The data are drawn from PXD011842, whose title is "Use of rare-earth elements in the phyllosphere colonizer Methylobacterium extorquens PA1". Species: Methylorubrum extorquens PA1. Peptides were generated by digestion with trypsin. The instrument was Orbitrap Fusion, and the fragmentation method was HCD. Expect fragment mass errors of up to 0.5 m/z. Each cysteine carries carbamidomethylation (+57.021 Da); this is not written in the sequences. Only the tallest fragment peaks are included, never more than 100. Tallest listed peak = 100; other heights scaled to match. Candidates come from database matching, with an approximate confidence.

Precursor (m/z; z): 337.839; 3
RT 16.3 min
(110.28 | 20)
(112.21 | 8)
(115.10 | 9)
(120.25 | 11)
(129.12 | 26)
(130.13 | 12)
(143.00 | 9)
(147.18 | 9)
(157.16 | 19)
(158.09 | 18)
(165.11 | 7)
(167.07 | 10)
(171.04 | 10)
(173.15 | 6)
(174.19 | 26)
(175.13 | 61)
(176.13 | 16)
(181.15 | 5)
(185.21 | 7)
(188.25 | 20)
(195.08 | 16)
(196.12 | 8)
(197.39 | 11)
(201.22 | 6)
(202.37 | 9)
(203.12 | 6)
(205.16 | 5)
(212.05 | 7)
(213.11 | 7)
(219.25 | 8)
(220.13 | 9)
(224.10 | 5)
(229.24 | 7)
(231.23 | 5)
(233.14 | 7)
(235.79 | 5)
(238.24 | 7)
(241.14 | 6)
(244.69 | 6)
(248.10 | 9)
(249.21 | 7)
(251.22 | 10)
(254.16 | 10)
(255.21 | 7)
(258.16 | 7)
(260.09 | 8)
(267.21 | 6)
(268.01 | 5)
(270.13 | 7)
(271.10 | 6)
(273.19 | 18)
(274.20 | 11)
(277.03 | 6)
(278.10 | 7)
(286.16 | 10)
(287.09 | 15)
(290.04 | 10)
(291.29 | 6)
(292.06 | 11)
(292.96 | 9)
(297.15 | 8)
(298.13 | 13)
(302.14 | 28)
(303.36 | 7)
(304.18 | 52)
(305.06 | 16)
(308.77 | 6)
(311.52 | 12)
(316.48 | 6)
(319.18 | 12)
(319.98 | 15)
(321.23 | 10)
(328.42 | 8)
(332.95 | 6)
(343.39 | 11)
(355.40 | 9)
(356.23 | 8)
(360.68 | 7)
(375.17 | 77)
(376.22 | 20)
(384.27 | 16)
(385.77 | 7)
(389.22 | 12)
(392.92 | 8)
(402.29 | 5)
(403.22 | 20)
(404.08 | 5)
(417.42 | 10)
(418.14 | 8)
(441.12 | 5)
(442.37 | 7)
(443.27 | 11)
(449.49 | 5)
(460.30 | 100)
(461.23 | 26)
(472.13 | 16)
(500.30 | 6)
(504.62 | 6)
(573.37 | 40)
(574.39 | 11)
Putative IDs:
1. M[Oxidation]PGHLGVER: 0.98
Calculated monoisotopic mass: 1010.4967 Da
Intensity explained: 31%
Bonds covered: 7 of 8
Protein match: Large ribosomal subunit protein uL3 (rplC, A9W4Q1)
Protein positions: 162-170
Stretches of unproven order: M1-P2
Annotation:
- y4, 460.30
- y1, 175.13
- y2, 304.18
- y5, 573.37
- b3, 302.14
- y4 isotope, 461.23
- y3, 403.22
- y1-H2O, 157.16
- y7++, 384.27
- y5 isotope, 574.39
- y2-H2O, 286.16
- b4++, 220.13
- y3 isotope, 404.08